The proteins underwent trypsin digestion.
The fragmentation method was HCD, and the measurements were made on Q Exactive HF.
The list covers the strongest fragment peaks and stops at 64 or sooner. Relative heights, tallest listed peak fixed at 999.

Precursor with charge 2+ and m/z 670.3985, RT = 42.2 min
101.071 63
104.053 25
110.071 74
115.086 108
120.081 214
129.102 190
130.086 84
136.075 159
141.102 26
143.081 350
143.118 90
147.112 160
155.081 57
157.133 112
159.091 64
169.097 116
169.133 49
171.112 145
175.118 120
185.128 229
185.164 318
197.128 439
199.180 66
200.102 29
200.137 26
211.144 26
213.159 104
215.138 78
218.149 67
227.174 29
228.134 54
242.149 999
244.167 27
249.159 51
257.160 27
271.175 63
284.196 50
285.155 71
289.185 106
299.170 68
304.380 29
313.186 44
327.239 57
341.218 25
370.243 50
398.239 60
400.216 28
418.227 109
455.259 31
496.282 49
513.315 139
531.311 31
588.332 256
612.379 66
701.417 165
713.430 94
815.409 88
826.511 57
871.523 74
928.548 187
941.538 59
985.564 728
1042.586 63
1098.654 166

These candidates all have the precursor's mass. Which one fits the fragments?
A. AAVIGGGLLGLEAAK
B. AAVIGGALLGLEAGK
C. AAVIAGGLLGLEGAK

It is A, AAVIGGGLLGLEAAK. Matched ions (b and y): 13 for A, 7 for B and 6 for C.

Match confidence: 0.99
Fragment annotation: 115.09 (a2), 129.10 (y1-H2O), 130.09 (y1-NH3), 143.08 (b2), 143.12 (internal AV-CO), 147.11 (y1), 171.11 (internal AV), 185.16 (internal VI-CO), 199.18 (internal LL-CO), 200.14 (y2-H2O), 213.16 (internal VI), 218.15 (y2), 227.17 (internal LL), 228.13 (internal IGG), 242.15 (b3), 271.18 (y3-H2O), 284.20 (internal AVI), 285.16 (internal IGGG), 289.19 (y3), 341.22 (internal AVIG), 400.22 (y4-H2O), 418.23 (y4), 531.31 (y5), 588.33 (y6), 701.42 (y7), 871.52 (y9), 928.55 (y10), 985.56 (y11), 1098.65 (y12)